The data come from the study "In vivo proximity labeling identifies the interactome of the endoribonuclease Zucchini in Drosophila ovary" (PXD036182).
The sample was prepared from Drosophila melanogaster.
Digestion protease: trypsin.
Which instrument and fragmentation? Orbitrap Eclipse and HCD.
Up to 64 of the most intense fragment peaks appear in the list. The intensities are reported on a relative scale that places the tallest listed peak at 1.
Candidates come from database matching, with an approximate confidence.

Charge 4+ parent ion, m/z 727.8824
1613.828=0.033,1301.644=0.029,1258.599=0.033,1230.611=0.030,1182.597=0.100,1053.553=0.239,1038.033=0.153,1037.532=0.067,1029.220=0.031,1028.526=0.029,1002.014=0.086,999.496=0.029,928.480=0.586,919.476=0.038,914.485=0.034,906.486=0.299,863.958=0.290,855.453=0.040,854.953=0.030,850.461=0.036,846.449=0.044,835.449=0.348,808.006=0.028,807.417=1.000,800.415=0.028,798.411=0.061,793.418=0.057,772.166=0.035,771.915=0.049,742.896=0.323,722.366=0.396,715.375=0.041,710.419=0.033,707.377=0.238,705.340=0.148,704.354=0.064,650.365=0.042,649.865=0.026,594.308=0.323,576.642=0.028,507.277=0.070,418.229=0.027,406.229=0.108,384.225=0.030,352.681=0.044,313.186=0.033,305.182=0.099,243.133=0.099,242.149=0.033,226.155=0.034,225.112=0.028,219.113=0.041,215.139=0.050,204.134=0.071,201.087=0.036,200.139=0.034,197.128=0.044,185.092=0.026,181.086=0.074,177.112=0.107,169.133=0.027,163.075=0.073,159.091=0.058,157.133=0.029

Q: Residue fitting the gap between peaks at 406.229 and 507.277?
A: A gap of 101.048 fits threonine (T), residue mass 101.048.

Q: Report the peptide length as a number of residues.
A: 27 residues long.

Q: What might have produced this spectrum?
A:
#1 SPKALNVRVTTMDAELEFAIQSTTTGK [99%]

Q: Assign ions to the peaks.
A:
185.092,b2
200.139,internal KA
201.087,internal AE
204.134,y2
215.139,internal EL-CO
219.113,internal FA
226.155,internal PK
242.149,internal IQ
243.133,internal EL
305.182,y3
313.186,b3
352.681,y7-H2O++
384.225,b4
406.229,y4
418.229,y8++
507.277,y5
594.308,y6
649.865,b12++
704.354,y7-H2O
705.340,y7-NH3
707.377,b13++
710.419,b7
722.366,y7
742.896,b14++
798.411,b15-H2O++
807.417,b15++
835.449,y8
854.953,b16-H2O++
855.453,b16-NH3++
863.958,b16++
906.486,y9
919.476,b17-H2O++
928.480,b17++
1002.014,b18++
1028.526,b19-H2O++
1037.532,b19++
1038.033,b19++ iso1
1053.553,y10
1182.597,y11
1613.828,b15

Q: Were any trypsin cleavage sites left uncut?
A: 2, after K3 and R8.

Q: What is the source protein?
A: Moesin/ezrin/radixin homolog 1 (Moe, P46150), residues 2 to 28.

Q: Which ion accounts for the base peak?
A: m/z 807.417 is identified as b15++, representing the first 15 residues (SPKALNVRVTTMDAE), charge 2+.